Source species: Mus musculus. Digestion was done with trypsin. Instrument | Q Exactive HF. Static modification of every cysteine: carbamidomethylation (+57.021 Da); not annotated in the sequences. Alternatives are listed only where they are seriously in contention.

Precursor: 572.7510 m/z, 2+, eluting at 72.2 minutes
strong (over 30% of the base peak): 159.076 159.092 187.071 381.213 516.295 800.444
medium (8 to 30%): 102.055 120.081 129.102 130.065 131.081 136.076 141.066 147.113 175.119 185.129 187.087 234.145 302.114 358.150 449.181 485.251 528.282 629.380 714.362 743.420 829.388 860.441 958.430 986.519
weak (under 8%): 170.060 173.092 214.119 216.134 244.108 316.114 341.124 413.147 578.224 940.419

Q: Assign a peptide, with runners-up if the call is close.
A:
#1 DAEDWFFSK 99%

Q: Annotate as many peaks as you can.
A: {"147.11": "y1", "234.15": "y2", "381.21": "y3", "528.28": "y4", "714.36": "y5", "829.39": "y6", "958.43": "y7", "187.07": "b2", "316.11": "b3", "129.10": "y1-H2O", "216.13": "y2-H2O", "940.42": "y7-H2O", "159.08": "a2", "302.11": "int DW", "449.18": "int DWF", "578.22": "int EDWF", "102.06": "immonium E", "120.08": "immonium F", "159.09": "immonium W"}

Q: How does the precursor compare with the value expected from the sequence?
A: The theoretical m/z is 572.7509, which gives an error of +0.1 ppm.

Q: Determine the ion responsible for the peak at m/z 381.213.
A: Ion: y3. m/z: 381.213. Corresponds to the last 3 residues (FSK), charge 1+.

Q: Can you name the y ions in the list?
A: y1, y2, y3, y4, y5, y6 and y7.

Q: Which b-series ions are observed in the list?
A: b2 and b3.